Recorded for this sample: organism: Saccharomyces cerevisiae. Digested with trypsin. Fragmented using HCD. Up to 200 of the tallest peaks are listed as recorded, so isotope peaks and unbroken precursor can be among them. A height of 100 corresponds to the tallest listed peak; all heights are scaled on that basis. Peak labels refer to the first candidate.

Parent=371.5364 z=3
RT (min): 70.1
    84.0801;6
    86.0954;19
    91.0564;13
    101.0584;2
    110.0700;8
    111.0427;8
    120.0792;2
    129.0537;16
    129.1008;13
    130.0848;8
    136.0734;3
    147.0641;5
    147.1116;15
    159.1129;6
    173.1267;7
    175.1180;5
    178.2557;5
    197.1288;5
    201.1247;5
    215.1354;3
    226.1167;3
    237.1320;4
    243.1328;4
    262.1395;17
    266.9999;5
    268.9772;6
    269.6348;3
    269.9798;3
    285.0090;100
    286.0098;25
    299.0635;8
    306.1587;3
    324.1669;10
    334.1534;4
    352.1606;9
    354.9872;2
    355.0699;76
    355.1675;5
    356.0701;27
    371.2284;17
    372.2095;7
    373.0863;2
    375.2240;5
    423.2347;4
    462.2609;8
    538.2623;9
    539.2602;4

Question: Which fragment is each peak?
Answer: 147.1116 = y1, 262.1395 = y2, 375.2240 = y3, 462.2609 = y4, 324.1669 = b3, 423.2347 = b4, 538.2623 = b5, 269.6348 = b5++, 129.1008 = y1-H2O, 130.0848 = y1-NH3, 306.1587 = b3-H2O, 159.1129 = a2, 352.1606 = int HVD, 84.0801 = K-NH3 immonium, 86.0954 = L/I immonium, 110.0700 = H immonium

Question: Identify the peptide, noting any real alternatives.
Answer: SVHVDLSLDK
Estimated confidence: 99%

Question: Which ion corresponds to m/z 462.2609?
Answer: At m/z 462.2609: y4, corresponding to the last 4 residues (SLDK), charge 1+.